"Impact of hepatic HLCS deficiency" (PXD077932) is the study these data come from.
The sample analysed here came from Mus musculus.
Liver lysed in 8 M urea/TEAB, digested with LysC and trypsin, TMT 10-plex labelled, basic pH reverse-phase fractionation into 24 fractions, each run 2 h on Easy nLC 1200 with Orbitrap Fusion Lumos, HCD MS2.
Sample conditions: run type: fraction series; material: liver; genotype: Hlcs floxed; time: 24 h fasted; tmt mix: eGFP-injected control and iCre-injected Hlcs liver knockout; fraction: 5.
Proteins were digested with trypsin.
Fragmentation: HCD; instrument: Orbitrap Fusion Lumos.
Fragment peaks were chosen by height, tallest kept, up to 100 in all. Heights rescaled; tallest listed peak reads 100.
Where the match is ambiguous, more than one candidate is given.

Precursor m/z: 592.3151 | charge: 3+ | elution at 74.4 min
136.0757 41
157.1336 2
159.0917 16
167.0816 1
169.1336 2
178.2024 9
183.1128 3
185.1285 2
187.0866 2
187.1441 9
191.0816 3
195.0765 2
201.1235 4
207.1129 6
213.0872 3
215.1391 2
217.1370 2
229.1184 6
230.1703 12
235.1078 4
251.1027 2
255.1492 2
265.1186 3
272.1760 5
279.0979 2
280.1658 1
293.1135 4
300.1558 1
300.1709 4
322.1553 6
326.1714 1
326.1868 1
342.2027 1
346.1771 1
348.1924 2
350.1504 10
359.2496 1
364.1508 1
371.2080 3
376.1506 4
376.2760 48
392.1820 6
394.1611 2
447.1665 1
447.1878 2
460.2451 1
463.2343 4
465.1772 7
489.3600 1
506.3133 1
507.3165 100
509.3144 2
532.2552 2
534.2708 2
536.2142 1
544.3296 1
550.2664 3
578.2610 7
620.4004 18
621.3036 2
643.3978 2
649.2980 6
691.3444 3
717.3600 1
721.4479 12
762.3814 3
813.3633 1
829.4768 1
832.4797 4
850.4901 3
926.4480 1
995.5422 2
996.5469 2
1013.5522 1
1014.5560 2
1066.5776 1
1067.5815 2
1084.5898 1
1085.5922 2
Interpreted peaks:
376.2760,y1 +K[+229.1629]
507.3165,y2 +M
620.4004,y3 +I
721.4479,y4 +T
850.4901,y5 +E
1013.5522,y6 +Y
1084.5898,y7 +A
229.1184,b2 +LD
392.1820,b3 +Y
578.2610,b4 +W
691.3444,b5 +L
762.3814,b6 +A
359.2496,y1-17
832.4797,y5-18
995.5422,y6-18
1066.5776,y7-18
201.1235,a2
550.2664,a4
157.1336,internal LA-28
185.1285,internal LA
187.1441,internal TI-28
207.1129,internal AY-28
215.1391,internal TI
235.1078,internal AY
251.1027,internal DY-28
265.1186,internal YE-28
272.1760,internal WL-28
279.0979,internal DY
293.1135,internal YE
300.1709,internal WL
322.1553,internal YW-28
346.1771,internal TIM
348.1924,internal LAY
350.1504,internal YW
364.1508,internal AYE
371.2080,internal WLA
376.1506,internal YET-18
394.1611,internal YET
463.2343,internal YWL
465.1772,internal DYW
534.2708,internal YWLA
136.0757,imm Y
159.0917,imm W
230.1703,whole tag
996.5469,y6-18 13C
Match: LDYWLAYETIMK[+229.1629]
Probability: 99%
Other contenders: n/a
Formula: C82[13C]4H128N15[15N]O22S | Theoretical neutral mass: 1773.9214 Da | Explained intensity: 85% | Cleavages seen: 10 of 11 | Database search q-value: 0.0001 | Species: Mus musculus | Precursor neutral mass: 1773.923 Da